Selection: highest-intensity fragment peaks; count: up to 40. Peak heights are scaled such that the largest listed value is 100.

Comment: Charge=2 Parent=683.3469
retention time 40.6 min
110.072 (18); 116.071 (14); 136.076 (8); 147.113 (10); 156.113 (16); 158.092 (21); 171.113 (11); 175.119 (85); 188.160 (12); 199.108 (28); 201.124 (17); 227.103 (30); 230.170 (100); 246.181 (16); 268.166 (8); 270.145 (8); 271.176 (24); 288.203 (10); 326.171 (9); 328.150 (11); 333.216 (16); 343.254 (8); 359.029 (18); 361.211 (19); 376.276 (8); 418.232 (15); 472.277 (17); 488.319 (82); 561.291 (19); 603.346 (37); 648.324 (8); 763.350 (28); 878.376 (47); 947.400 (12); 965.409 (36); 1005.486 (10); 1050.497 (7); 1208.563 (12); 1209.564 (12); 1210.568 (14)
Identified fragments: 158.092: y1-NH3, 175.119: y1, 201.124: int SI, 230.170: whole tag, 271.176: y2-NH3, 288.203: y2, 333.216: a1, 361.211: b1, 418.232: b2, 488.319: y4, 561.291: b3, 603.346: y5, 648.324: b4, 763.350: b5, 878.376: b6, 947.400: b7-H2O, 965.409: b7, 1005.486: y9
First choice: [TMT6plex]-MGE[Methyl]SDDSILR
P(correct): 90%
Other candidates: none
Modified residues: a TMT 6/10/11-plex tag on the N-terminus and methylation on E3; Chemical formula: C53[13C]4H97N14[15N]O21S; Error: -1.2 ppm; Intensity explained: 66%; Order not shown by the fragments: none

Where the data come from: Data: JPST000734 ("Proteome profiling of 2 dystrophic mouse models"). Organism of origin: Mus musculus. Sample details: strain: C57BL/6 background; material: tibialis anterior muscle; health: mixed: healthy and Duchenne muscular dystrophy models; time: 80 weeks of age; multiplexed genotypes: wild type, mdx, mdx52 (3 mice each); fraction: IEF fraction 22. Digestion enzyme: trypsin. Which instrument and fragmentation? Q Exactive and HCD.